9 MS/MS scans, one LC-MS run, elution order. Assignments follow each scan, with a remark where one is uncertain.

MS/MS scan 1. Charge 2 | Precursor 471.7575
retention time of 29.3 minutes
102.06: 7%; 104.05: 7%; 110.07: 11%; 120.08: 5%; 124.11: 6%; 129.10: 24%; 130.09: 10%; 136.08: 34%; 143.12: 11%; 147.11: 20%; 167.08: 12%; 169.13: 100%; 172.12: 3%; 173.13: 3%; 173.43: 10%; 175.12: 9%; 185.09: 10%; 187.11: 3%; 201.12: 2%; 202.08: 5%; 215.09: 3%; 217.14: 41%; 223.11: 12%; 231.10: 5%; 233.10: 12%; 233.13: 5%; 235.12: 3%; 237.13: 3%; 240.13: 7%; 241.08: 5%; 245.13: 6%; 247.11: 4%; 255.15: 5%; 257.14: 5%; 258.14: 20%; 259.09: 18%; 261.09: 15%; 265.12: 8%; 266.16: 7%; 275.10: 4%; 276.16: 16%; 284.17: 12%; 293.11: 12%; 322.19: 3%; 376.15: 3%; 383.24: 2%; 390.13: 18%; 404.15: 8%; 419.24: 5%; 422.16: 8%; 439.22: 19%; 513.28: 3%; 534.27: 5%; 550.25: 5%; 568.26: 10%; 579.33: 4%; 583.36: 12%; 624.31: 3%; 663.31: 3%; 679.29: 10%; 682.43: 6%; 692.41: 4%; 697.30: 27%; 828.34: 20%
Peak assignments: [(102.06, "a1"), (104.05, "imm. M"), (110.07, "imm. H"), (129.10, "y1-H2O"), (130.09, "y1-NH3"), (147.11, "y1"), (233.10, "a2"), (261.09, "b2"), (266.16, "y2-H2O"), (284.17, "y2"), (383.24, "y3"), (583.36, "y5"), (682.43, "y6")]
Hits:
* EMVSLVHK (leaning)

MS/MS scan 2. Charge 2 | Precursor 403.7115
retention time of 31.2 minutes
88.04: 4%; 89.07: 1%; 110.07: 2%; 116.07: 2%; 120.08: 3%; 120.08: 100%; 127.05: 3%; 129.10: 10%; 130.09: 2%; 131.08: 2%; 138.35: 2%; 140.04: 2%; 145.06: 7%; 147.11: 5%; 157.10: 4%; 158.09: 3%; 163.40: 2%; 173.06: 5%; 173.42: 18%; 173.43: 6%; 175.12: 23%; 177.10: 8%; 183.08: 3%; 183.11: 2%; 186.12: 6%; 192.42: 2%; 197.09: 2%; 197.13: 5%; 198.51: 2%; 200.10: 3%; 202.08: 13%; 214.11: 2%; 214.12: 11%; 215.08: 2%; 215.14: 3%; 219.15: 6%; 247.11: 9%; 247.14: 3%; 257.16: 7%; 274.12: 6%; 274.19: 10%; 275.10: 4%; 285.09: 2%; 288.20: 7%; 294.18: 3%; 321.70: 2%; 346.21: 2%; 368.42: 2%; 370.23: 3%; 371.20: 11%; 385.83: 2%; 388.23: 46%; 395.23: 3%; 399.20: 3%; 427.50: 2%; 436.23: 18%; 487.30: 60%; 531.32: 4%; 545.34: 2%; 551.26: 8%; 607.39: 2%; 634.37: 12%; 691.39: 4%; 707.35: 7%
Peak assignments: [(88.04, "a1"), (120.08, "imm. F"), (145.06, "a2"), (158.09, "y1-NH3"), (173.06, "b2"), (175.12, "y1"), (186.12, "int. VN-CO"), (214.12, "int. VN"), (219.15, "int. FV-CO"), (247.14, "int. FV"), (257.16, "y2-NH3"), (274.19, "y2"), (371.20, "y3-NH3"), (388.23, "y3"), (487.30, "y4"), (634.37, "y5"), (691.39, "y6")]
Hits:
* DGFVNVR (confident)
Bonds covered: 6 of 6

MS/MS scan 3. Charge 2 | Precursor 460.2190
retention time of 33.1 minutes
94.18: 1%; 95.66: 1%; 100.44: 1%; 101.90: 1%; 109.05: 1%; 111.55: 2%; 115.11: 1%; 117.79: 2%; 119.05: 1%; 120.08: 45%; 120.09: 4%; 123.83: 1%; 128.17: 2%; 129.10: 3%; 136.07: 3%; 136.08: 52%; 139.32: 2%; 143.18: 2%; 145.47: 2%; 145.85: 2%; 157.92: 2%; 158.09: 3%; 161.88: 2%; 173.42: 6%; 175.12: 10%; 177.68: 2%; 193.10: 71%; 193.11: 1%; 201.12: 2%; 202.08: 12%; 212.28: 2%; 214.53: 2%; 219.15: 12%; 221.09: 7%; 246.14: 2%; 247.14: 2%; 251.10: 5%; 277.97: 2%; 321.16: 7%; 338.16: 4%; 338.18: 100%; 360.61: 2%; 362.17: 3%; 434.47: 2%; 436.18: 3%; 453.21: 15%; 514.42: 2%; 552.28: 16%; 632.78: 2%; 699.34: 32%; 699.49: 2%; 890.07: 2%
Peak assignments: [(120.08, "imm. F"), (136.08, "imm. Y"), (158.09, "y1-NH3"), (175.12, "y1"), (193.10, "a2"), (219.15, "int. FV-CO"), (221.09, "b2"), (247.14, "int. FV"), (321.16, "y2-NH3"), (338.18, "y2"), (362.17, "int. FVD"), (436.18, "y3-NH3"), (453.21, "y3"), (552.28, "y4"), (699.34, "y5")]
Hits:
* GYFVDYR (fairly confident)
Bonds covered: 5 of 6

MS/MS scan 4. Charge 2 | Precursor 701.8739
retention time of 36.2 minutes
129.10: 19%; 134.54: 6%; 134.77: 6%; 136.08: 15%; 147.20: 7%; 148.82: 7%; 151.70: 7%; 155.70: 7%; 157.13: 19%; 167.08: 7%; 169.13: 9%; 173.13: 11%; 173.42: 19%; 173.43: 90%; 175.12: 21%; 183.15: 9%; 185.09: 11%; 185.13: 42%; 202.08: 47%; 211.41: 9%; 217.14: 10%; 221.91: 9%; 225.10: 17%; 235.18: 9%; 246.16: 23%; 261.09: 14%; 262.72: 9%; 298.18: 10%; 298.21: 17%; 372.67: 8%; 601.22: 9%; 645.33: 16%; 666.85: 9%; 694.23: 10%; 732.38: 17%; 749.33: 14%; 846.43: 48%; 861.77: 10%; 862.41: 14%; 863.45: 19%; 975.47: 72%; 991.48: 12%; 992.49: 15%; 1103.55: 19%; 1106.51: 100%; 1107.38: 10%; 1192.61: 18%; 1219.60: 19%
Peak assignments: nothing assigned
Hits: none found

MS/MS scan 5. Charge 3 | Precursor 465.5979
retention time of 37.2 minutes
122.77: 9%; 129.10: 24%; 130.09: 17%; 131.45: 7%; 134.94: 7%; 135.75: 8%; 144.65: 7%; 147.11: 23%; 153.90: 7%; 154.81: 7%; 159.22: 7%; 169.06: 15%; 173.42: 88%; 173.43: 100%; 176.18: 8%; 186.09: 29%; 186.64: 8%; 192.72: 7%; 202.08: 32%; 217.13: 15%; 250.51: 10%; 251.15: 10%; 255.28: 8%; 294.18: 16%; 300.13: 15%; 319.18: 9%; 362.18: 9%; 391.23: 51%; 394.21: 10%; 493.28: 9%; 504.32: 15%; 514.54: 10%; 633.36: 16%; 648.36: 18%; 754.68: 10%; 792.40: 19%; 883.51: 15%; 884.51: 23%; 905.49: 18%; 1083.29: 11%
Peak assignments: [(129.10, "a2"), (130.09, "y1-NH3"), (147.11, "y1"), (294.18, "y2"), (300.13, "int. GQN"), (391.23, "y3"), (493.28, "int. IHIE"), (504.32, "y4"), (633.36, "y5"), (648.36, "y11++"), (883.51, "y7")]
Hits:
* VGQNIHIELPFK (confident)
Bonds covered: 7 of 11
Protein match: Titin (LOC106582275, A0A1S3NZ45)
Taxon: Salmo salar

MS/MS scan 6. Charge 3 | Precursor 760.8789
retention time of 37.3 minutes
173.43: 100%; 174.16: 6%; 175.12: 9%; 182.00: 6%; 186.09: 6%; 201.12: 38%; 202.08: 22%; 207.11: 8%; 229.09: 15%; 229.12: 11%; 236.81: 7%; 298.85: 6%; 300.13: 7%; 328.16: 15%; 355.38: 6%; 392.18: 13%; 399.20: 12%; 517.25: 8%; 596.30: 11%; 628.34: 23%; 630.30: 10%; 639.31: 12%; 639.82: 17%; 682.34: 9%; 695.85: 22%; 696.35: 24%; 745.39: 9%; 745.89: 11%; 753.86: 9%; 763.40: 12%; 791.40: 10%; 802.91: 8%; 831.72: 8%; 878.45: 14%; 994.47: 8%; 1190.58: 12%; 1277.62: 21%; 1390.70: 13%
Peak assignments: nothing assigned
Hits: none found

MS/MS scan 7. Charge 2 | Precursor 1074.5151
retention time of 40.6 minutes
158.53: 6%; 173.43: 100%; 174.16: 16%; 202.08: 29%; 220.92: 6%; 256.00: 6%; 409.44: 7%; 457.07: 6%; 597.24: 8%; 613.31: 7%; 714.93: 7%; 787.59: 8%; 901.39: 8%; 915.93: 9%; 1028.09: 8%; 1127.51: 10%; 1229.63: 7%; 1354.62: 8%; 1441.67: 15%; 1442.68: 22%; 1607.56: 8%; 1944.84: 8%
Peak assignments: [(613.31, "y4"), (1127.51, "y9"), (1354.62, "y11"), (1441.67, "y12"), (1442.68, "y12 13C")]
Hits:
* YLETTVSNLAQGEEYQFR (tentative)

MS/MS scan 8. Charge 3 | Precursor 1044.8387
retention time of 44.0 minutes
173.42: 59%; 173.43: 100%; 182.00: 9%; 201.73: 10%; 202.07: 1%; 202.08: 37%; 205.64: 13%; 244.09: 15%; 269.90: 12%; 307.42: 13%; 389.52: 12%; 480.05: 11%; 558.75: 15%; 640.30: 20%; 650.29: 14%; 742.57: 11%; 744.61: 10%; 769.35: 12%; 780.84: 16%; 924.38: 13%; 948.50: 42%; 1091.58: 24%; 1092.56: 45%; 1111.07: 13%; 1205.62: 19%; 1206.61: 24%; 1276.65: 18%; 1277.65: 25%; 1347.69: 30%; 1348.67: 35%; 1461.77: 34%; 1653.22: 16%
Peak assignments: nothing assigned
Hits: no peptide assigned

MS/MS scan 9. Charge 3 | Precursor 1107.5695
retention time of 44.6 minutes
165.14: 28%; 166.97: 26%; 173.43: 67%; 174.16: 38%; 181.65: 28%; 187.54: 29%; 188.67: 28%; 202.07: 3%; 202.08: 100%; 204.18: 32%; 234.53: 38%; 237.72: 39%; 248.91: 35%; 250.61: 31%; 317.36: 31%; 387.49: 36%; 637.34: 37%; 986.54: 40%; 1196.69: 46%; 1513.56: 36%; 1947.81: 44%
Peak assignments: nothing assigned
Hits: no peptide assigned

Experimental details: Peptides were produced with trypsin as the protease. How were the spectra acquired? On Orbitrap Fusion, using HCD.